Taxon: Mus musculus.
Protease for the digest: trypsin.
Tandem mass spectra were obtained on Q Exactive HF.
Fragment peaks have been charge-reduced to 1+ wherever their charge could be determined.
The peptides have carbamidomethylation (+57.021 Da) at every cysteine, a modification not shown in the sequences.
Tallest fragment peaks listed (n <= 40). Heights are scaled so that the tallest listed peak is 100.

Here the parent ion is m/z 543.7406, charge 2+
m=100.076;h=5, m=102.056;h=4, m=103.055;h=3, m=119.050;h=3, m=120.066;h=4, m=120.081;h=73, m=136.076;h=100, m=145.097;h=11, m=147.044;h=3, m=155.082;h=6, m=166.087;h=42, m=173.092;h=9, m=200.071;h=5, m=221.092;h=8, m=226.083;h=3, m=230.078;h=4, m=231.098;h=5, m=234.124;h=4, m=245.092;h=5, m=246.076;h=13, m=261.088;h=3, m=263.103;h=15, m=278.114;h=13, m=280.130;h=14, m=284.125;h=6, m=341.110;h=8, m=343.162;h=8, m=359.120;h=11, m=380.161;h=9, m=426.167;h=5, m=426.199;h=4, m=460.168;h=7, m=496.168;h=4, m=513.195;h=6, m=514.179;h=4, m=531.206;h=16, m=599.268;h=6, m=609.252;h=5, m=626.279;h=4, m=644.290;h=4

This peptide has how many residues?
A total of 9 residues.

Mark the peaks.
imm(E) at 102.056; imm(F) at 120.081; imm(Y) at 136.076; a2 at 145.097; b2-18 at 155.082; y1 at 166.087; b2 at 173.092; int ND at 230.078; int TE at 231.098; y2-17 at 263.103; int YN at 278.114; y2 at 280.130; b3-18 at 284.125; int END-18 at 341.110; int NDI at 343.162; int END at 359.120; y3-17 at 426.167; int TEND at 460.168; b5-18 at 513.195; b5-17 at 514.179; b5 at 531.206; b6-18 at 626.279; b6 at 644.290

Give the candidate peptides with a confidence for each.
ATENDIYNF 99%

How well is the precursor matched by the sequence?
Calculated m/z: 543.7406; error: +0.1 ppm.

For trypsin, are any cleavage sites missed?
Zero.